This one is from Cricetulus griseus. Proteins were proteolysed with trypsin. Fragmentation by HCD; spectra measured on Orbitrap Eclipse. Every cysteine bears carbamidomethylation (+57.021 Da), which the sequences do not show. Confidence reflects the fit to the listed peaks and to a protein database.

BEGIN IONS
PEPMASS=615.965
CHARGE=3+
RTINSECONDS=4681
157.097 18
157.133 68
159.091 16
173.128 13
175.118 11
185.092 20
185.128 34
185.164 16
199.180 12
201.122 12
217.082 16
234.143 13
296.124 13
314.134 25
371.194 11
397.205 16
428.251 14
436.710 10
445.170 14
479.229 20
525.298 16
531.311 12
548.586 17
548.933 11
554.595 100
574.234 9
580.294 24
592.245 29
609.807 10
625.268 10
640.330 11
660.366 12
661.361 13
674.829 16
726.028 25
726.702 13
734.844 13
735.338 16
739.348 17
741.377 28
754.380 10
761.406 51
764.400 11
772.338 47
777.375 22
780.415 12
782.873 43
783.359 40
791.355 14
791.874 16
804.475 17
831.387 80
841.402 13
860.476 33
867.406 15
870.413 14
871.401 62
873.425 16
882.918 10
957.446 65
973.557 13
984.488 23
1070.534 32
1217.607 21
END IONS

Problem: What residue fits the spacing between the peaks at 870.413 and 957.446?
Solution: The spacing comes out at 87.033. That corresponds to serine (S), residue mass 87.032.

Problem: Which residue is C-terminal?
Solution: Lysine, written K.

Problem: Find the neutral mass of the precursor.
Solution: Result 1844.873 Da; calc: (m/z − 1.00728) × 3.

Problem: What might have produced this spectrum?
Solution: {"IAPSEMFLSETDKYSK": "99%"}

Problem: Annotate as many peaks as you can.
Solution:
- 234.143: y2
- 397.205: y3
- 525.298: y4
- 640.330: y5
- 741.377: y6
- 371.194: y6²⁺
- 870.413: y7
- 957.446: y8
- 479.229: y8²⁺
- 1070.534: y9
- 1217.607: y10
- 674.829: y11²⁺
- 739.348: y12²⁺
- 782.873: y13²⁺
- 831.387: y14²⁺
- 554.595: y14³⁺
- 185.128: b2
- 841.402: b15-H2O²⁺
- 157.133: a2
- 296.124: int(PSE-H2O)
- 314.134: int(PSE)
- 592.245: int(PSEMF)
Likely co-fragmented peptide: NSSHAGAFVIVTEEAIAK, charge 3, m/z 615.32; its peaks: y5 531.311, b7 625.268, y7 761.406, b8 772.338, y8 860.476, b9 871.401, y9 973.557, b10 984.488